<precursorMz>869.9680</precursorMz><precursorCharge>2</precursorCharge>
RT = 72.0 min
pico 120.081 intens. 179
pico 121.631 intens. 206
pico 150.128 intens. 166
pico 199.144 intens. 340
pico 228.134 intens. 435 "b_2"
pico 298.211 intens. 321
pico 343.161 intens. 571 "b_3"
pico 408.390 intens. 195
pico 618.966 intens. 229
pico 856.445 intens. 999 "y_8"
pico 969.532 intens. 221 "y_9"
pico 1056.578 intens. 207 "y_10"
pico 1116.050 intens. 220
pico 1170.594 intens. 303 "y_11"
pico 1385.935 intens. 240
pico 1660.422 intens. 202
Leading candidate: NLDLLNSLPADQANLK - strong, 90%
Calculated mass: 1737.9261 Da | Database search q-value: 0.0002 | Protein match: Carbonic anhydrase (ASPBRDRAFT_131418, A0A1L9UD93) | Residues: 195-210 | Organism: Aspergillus brasiliensis

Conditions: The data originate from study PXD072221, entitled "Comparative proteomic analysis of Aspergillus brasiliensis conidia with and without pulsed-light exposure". The sample analysed here came from Aspergillus brasiliensis CBS 101740. Sample details: strain: CBS 101740; material: conidia; treatment: pulsed light; dose: 1.24 J/cm2. Peptides were produced with trypsin as the protease. The instrument used was Q Exactive HF.